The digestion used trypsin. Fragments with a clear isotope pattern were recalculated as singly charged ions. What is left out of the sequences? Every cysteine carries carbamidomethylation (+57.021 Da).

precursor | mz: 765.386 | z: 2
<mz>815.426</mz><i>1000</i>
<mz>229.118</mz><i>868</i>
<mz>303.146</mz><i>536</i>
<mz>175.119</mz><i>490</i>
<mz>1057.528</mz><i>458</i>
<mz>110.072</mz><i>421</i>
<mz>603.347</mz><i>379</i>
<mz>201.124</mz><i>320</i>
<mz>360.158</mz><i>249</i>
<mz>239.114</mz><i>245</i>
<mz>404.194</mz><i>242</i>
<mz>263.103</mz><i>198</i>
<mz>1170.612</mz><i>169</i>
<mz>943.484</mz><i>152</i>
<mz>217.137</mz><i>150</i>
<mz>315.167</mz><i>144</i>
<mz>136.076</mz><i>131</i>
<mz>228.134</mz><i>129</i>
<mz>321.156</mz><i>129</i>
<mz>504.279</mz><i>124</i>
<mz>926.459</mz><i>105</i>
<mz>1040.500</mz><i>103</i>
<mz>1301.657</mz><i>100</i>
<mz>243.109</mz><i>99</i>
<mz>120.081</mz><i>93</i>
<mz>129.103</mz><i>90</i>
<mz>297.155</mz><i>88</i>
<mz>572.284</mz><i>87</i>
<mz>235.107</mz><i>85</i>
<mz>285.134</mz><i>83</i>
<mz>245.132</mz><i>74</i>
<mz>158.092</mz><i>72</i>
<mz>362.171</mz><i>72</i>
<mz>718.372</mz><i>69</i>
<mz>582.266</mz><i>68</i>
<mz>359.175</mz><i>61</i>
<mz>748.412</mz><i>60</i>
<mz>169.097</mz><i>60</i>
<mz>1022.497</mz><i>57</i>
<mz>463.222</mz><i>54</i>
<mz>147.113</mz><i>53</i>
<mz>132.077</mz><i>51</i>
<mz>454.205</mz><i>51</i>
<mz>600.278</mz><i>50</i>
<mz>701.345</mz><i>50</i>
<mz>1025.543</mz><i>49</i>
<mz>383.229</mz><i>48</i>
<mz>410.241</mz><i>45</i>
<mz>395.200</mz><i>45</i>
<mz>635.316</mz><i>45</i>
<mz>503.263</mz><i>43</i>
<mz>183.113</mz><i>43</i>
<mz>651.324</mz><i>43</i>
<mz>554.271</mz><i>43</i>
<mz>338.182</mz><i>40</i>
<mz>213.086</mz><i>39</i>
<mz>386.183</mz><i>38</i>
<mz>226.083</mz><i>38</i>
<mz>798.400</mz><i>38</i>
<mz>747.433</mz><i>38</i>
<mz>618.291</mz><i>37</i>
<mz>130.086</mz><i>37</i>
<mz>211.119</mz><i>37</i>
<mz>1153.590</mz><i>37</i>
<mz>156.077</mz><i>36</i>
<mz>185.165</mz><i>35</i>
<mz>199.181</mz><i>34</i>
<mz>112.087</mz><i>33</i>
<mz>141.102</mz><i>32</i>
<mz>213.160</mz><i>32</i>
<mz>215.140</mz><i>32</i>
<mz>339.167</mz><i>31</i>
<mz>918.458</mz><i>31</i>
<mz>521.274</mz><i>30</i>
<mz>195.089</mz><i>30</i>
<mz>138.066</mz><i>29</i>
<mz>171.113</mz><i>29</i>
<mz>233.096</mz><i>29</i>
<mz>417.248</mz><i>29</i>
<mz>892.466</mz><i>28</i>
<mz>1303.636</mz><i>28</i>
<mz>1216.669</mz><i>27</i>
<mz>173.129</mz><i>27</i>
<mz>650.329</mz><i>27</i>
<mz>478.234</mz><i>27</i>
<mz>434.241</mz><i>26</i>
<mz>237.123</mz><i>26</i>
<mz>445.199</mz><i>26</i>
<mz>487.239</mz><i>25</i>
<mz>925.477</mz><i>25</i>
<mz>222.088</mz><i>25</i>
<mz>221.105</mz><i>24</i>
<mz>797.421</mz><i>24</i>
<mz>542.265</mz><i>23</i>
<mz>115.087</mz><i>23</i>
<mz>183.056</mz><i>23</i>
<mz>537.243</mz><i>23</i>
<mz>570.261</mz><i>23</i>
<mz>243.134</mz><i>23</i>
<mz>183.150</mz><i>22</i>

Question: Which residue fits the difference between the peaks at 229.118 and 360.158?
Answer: The interval measures 131.040 and matches methionine (M), residue mass 131.040.

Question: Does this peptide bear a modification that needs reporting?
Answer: No, there is none to report.

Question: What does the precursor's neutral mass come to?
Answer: The m/z less the proton mass (1.00728), all multiplied by 2, is 1528.757 Da.

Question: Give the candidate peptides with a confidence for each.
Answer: VEMLNQPDVSLER
Assignment confidence: firm, 99%

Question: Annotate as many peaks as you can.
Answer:
  175.119 y1
  417.248 y3
  504.279 y4
  603.347 y5
  718.372 y6
  815.426 y7
  943.484 y8
  1057.528 y9
  1170.612 y10
  1301.657 y11
  651.324 y11++
  229.118 b2
  360.158 b3
  158.092 y1-NH3
  701.345 y6-NH3
  797.421 y7-H2O
  798.400 y7-NH3
  925.477 y8-H2O
  926.459 y8-NH3
  1040.500 y9-NH3
  1153.590 y10-NH3
  570.261 b5-NH3
  201.124 a2
  213.086 int PD
  215.140 int LE-CO
  217.137 int ML-CO
  228.134 int LN
  243.109 int NQ
  243.134 int LE
  245.132 int ML
  359.175 int MLN
  112.087 Imm-R-NH3

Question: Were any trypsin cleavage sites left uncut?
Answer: None.

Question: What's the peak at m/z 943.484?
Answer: What appears at m/z 943.484 is y8, namely the last 8 residues (QPDVSLER), charge 1+.

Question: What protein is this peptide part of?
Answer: Septin-interacting protein 1 isoform X1 (LOC118278242, A0A9R0DHQ1, Spodoptera frugiperda), residues 355 to 367 (other genes whose proteins hold it: 1).